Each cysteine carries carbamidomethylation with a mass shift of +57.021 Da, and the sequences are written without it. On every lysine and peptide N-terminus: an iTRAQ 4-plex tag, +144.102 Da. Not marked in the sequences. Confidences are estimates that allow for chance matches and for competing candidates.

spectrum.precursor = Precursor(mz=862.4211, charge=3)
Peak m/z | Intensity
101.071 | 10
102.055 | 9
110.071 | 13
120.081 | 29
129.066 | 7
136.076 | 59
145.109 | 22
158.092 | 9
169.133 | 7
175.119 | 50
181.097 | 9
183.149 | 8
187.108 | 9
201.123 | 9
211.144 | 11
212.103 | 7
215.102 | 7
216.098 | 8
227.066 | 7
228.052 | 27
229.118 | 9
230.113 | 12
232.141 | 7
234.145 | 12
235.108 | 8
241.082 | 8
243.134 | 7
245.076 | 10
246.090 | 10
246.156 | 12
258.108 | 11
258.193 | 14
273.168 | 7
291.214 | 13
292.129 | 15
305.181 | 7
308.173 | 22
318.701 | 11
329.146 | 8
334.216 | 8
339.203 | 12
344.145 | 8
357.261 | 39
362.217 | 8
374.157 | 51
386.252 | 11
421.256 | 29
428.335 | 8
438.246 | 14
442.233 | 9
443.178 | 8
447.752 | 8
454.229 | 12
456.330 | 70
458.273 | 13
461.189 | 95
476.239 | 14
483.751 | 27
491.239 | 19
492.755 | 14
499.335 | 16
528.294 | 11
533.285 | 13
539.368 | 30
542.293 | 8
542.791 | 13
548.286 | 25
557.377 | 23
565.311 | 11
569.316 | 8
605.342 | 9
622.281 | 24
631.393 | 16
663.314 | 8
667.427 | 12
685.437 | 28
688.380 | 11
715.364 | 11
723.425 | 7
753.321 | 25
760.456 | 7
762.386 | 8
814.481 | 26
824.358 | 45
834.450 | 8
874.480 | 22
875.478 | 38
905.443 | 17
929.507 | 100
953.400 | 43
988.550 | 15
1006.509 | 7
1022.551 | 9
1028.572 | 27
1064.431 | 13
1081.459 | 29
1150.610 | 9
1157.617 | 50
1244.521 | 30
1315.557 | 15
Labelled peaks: 101.07 [imm. Q] | 102.06 [imm. E] | 136.08 [imm. Y] | 145.11 [intact tag] | 158.09 [y1-NH3] | 175.12 [y1] | 187.11 [int(DV-CO)] | 201.12 [int(VT)] | 212.10 [int(TQ-H2O)] | 215.10 [int(DV)] | 227.07 [int(ED-H2O)] | 229.12 [int(VE)] | 230.11 [int(TQ)] | 235.11 [int(AY)] | 243.13 [int(EL)] | 245.08 [int(ED)] | 246.09 [int(MN)] | 246.16 [y2] | 258.11 [int(QE)] | 258.19 [b1] | 292.13 [int(YQ)] | 329.15 [int(QEA)] | 344.15 [int(EDV)] | 357.26 [b2] | 428.34 [a3] | 456.33 [b3] | 491.24 [y4] | 539.37 [b4-H2O] | 557.38 [b4] | 622.28 [y5] | 667.43 [b5-H2O] | 685.44 [b5] | 753.32 [y6] | 814.48 [b6] | 824.36 [y7] | 929.51 [b7] | 953.40 [y8] | 1028.57 [b8] | 1064.43 [y9-NH3] | 1081.46 [y9] | 1157.62 [b9] | 1244.52 [y10] | 1315.56 [y11]
Proposed peptide: LVVTQEDVELAYQEAMMNMAR (99%)
Mods: only the fixed ones | Bond coverage: 19 of 20 | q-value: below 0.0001 | Protein match: Selenide, water dikinase 1 (Sephs1, Q8BH69) | Residues: 226-246 | Protein's organism: Mus musculus | Neutral mass: 2584.241 Da | Residues whose order the peaks leave open: N18-M19

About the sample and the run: The origin of the sample is Mus musculus. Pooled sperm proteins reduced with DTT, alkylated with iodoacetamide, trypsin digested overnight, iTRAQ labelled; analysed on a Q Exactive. Recorded for this sample: material: sperm; itraq mix: Cmtm4 knockout and wild type. Proteins were digested with trypsin. The measurements were made on Q Exactive.